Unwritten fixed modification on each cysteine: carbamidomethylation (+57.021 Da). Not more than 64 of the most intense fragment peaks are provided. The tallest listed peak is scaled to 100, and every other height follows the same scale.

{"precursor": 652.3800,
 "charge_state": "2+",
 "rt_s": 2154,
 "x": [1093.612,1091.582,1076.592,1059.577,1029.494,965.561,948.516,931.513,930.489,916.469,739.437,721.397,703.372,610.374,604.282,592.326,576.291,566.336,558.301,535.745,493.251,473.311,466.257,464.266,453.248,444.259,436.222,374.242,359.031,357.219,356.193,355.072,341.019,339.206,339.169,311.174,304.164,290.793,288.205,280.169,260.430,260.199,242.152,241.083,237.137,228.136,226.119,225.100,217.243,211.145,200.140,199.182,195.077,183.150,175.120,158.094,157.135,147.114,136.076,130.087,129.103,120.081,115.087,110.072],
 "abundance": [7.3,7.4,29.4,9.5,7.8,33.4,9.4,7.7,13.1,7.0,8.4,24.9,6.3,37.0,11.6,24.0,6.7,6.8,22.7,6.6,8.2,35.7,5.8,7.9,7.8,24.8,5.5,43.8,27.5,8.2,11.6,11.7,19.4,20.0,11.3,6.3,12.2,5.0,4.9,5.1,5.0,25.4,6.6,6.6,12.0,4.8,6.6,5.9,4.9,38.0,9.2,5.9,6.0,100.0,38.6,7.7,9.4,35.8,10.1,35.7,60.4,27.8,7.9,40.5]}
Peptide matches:
- PLQNLQHVNLK, probability 99%
Modifications: none; Mass error: +3.5 ppm; Matched intensity: 61%; Order taken from the database: P1-L2
Marked peaks:
immonium H 110.072
y1-H2O 129.103
y1-NH3 130.087
y1 147.114
a2 183.150
internal NL-CO 200.140
b2 211.145
internal NL 228.136
internal HV 237.137
internal LQ 242.152
y2 260.199
b3 339.206
internal LQN 356.193
y3-NH3 357.219
y3 374.242
b4-NH3 436.222
b4 453.248
internal HVNL 464.266
y4 473.311
internal NLQH 493.251
b5 566.336
y5 610.374
y6-NH3 721.397
y8 965.561
y9-NH3 1076.592
y9 1093.612

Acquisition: The specimen is from Homo sapiens. Method used for fragmentation: HCD.